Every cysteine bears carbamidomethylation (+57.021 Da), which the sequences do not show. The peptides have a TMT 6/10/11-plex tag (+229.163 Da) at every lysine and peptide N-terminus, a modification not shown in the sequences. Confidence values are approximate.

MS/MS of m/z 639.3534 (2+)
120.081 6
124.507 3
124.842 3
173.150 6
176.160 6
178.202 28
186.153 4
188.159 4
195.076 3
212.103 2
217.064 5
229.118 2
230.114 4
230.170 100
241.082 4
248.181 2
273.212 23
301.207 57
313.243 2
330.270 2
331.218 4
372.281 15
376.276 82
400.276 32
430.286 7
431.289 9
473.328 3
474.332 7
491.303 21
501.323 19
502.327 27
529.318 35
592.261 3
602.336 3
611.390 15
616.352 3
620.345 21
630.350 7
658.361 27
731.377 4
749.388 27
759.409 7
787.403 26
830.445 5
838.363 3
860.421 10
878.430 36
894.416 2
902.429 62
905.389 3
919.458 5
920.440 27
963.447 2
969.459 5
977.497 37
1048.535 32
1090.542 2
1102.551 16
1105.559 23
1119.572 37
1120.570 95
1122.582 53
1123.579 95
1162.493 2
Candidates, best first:
1. AVEEEDK (0.99)
Mods: only the fixed ones
Calculated mass: 1276.6916 Da
Matched intensity: 53%
Cleavages seen: 6 of 6
Taxon: Mus musculus
Residues whose order the peaks leave open: none
Peak assignments: 230.170 is cleaved tag; 376.276 is y1; 902.429 is b6; 301.207 is b1; 977.497 is y6; 878.430 is y5; 529.318 is b3; 400.276 is b2; 658.361 is b4; 749.388 is y4; 787.403 is b5; 273.212 is a1; 491.303 is y2; 620.345 is y3; 501.323 is a3; 372.281 is a2; 860.421 is y5-H2O; 759.409 is a5; 630.350 is parent-H2O 2+; 731.377 is y4-H2O; 602.336 is y3-H2O; 229.118 is internal VE

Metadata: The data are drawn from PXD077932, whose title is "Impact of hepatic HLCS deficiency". Organism of origin: Mus musculus. Sample details: run type: fraction series; material: liver; genotype: Hlcs floxed; time: 24 h fasted; tmt mix: eGFP-injected control and iCre-injected Hlcs liver knockout; fraction: 7. Digestion of the proteins employed trypsin. Acquisition: HCD on Orbitrap Fusion Lumos.